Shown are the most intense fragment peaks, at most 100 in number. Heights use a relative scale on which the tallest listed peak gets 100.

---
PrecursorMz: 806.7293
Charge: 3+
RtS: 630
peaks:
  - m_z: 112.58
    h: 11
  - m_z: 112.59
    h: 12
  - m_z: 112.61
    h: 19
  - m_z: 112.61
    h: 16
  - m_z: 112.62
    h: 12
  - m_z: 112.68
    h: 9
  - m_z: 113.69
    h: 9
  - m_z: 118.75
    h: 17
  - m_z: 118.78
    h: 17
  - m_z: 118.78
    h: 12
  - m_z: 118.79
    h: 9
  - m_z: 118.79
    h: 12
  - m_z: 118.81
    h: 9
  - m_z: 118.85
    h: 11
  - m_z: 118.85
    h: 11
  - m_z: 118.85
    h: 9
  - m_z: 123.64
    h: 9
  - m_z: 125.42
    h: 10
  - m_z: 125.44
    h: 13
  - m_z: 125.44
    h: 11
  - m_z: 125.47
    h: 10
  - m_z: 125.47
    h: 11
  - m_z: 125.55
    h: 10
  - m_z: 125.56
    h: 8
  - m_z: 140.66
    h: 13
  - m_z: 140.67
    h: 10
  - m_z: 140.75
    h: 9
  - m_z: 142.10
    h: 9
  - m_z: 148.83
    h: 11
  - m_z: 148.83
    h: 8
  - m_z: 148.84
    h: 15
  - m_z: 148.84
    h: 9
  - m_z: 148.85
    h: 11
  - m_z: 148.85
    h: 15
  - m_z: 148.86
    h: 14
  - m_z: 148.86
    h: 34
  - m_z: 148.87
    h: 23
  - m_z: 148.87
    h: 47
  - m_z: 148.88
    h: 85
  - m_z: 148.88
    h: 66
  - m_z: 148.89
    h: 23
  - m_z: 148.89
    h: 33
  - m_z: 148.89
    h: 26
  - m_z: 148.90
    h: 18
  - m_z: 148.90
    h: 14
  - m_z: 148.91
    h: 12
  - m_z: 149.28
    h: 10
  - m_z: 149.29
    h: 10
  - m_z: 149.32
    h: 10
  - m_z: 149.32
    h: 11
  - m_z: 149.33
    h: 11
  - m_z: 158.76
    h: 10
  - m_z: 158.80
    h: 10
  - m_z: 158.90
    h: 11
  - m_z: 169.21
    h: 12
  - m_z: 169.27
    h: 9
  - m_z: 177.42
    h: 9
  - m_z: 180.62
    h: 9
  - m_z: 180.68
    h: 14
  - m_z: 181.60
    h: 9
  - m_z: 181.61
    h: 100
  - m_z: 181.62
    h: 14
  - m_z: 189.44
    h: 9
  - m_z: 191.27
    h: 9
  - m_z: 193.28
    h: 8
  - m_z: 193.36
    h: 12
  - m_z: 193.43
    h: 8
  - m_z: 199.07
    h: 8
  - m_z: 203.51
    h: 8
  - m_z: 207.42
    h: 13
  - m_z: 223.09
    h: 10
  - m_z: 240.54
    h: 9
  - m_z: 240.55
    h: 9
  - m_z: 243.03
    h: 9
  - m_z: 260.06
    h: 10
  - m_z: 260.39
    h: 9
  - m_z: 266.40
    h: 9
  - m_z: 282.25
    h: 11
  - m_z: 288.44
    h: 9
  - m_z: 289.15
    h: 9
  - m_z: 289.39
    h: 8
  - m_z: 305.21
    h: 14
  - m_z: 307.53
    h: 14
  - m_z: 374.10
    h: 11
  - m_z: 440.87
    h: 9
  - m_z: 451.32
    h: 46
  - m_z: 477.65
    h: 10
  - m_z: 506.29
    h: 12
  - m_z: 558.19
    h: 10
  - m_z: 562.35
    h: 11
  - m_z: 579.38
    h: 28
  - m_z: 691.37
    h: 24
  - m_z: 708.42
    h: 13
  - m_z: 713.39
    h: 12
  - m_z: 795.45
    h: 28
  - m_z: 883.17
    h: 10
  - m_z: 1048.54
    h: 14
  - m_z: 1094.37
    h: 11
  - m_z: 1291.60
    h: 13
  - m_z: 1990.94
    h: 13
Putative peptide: (+304.21)-NSGQNLEEDM(+15.99)GQSEQK(+304.21), probability 90%
Theoretical neutral mass: 2417.1626 Da | Precursor mass error: +1.4 ppm | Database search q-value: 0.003 | Precursor neutral mass: 2417.166 Da | Order taken from the database: N1-S2, G3-Q4, N5-D9, M10-Q12
Annotation:
305.21 intact tag
451.32 y1
506.29 b2
562.35 y2-NH3
579.38 y2
691.37 b4
708.42 y3
795.45 y4
1291.60 b9

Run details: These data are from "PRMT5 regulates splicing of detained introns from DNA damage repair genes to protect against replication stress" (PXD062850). The material is from Homo sapiens. Digest: trypsin. The instrument in this experiment was Orbitrap Eclipse; ions were fragmented by HCD.